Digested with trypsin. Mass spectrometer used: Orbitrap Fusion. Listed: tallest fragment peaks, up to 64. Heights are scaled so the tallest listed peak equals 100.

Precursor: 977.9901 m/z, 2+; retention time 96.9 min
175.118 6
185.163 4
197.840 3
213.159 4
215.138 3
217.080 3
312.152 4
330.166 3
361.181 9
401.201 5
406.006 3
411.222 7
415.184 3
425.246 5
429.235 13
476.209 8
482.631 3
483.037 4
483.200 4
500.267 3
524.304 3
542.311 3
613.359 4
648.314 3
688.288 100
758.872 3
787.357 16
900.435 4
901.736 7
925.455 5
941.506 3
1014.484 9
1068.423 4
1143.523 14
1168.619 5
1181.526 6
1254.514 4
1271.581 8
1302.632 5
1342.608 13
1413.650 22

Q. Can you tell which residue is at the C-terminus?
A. The residue is arginine (R).

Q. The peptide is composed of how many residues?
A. A total of 18 residues.

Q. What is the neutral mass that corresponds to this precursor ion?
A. 1953.966 Da [(m/z − 1.00728) × 2].

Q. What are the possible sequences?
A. VIDTIAAQENLVPDDADR
Confidence: 0.99
Other candidates: -

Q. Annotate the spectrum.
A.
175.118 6 y1
185.163 4 a2
197.840 3 none
213.159 4 b2
215.138 3 internal-TI
217.080 3 internal-DT
312.152 4 internal-VPD
330.166 3 internal-IDT
361.181 9 y3
401.201 5 internal-DTIA
406.006 3 none
411.222 7 b4-H2O
415.184 3 none
425.246 5 none
429.235 13 b4
476.209 8 y4
482.631 3 none
483.037 4 none
483.200 4 none
500.267 3 none
524.304 3 b5-H2O
542.311 3 b5
613.359 4 b6
648.314 3 none
688.288 100 y6
758.872 3 none
787.357 16 y7
900.435 4 y8
901.736 7 none
925.455 5 none
941.506 3 none
1014.484 9 y9
1068.423 4 none
1143.523 14 y10
1168.619 5 b11
1181.526 6 none
1254.514 4 none
1271.581 8 y11
1302.632 5 none
1342.608 13 y12
1413.650 22 y13